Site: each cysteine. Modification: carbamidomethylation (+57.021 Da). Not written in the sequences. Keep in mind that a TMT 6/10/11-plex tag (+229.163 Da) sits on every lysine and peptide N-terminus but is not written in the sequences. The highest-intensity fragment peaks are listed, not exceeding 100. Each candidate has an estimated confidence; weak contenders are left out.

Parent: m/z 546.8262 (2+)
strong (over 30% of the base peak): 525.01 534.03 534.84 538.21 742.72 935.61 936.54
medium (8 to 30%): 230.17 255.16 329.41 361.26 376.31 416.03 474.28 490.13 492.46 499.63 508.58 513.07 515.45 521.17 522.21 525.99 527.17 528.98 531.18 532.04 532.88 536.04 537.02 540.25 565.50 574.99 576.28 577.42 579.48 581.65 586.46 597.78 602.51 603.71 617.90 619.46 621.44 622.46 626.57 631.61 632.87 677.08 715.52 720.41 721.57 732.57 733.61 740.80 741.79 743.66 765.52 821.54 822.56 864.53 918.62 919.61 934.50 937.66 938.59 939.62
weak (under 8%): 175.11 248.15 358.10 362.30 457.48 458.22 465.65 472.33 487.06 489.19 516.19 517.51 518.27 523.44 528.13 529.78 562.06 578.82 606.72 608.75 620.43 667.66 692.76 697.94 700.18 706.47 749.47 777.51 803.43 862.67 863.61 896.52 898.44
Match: MLFVTPR, probability 0.90
Modifications: only the fixed ones
Intensity explained: 15%
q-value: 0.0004
From protein: KAT8 regulatory NSL complex subunit 3 (KANSL3, Q9P2N6)
Precursor neutral mass: 1091.638 Da
Residues the ladder does not order: none
Ion assignments: 538.21 (precursor-H2O++) | 720.41 (b4) | 821.54 (b5) | 621.44 (b3) | 255.16 (y2-NH3) | 474.28 (b2) | 361.26 (b1) | 732.57 (y6) | 619.46 (y5) | 918.62 (b6) | 803.43 (b5-H2O) | 175.11 (y1) | 472.33 (y4)

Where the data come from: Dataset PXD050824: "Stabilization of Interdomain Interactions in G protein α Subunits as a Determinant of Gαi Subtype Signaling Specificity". organism=Homo sapiens. Digestion was done with trypsin. Fragment spectra were generated by CID and measured on Orbitrap Fusion. Low-resolution MS/MS; allow 0.5 m/z on fragment masses.